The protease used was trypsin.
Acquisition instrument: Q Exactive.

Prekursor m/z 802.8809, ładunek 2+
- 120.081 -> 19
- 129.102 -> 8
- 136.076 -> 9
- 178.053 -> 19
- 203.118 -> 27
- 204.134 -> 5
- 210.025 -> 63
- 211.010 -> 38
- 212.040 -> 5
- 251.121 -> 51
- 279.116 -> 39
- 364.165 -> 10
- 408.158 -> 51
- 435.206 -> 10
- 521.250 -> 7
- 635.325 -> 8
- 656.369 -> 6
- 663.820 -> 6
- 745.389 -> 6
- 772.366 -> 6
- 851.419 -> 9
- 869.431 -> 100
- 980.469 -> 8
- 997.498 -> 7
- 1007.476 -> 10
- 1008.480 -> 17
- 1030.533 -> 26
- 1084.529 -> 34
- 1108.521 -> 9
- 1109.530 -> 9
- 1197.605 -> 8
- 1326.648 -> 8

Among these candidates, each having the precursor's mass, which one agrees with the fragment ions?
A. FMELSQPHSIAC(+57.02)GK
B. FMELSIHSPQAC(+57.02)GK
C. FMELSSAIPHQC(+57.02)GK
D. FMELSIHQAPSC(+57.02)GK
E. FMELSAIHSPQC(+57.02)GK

Option: A; peptide: FMELSQPHSIAC(+57.02)GK.

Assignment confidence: 0.99
Identified fragments: {"120.081": "immonium F", "129.102": "y1-H2O", "204.134": "y2", "251.121": "a2", "279.116": "b2", "364.165": "y3", "408.158": "b3", "435.206": "y4", "521.250": "b4", "635.325": "y6", "663.820": "y12++", "772.366": "y7", "851.419": "y8-H2O", "869.431": "y8", "980.469": "y9-NH3", "997.498": "y9", "1084.529": "y10", "1197.605": "y11", "1326.648": "y12"}